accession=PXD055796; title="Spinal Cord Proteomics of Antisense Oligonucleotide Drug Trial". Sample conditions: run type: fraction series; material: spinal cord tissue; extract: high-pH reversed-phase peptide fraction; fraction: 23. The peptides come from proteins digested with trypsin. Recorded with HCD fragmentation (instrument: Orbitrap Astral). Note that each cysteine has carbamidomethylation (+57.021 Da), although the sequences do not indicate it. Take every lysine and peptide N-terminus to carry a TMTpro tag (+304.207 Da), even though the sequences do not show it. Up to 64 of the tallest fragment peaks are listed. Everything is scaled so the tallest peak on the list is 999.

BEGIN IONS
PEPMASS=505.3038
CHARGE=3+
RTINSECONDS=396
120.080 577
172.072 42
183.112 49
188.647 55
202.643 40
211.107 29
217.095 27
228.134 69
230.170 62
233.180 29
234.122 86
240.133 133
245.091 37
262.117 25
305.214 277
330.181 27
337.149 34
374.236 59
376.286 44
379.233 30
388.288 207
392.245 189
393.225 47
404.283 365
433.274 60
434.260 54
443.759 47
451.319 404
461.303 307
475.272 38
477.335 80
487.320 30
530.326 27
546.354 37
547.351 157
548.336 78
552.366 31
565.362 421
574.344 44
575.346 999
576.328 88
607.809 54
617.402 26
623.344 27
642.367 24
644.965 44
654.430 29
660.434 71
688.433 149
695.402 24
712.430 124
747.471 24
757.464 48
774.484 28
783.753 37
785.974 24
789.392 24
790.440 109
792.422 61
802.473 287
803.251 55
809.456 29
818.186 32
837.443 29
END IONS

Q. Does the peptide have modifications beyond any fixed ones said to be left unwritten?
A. None.

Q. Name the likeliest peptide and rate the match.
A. VGNLNFNK (prob. 0.99)

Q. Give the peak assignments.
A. 575.346 (b3); 120.080 (imm(F)); 565.362 (y2); 451.319 (y1); 404.283 (b1); 461.303 (b2); 802.473 (b5); 305.214 (intact tag); 547.351 (a3); 688.433 (b4); 712.430 (y3); 234.122 (int. NF-CO); 548.336 (y2-NH3); 660.434 (a4); 228.134 (int. NL); 376.286 (a1); 172.072 (int. GN); 262.117 (int. NF); 695.402 (y3-NH3)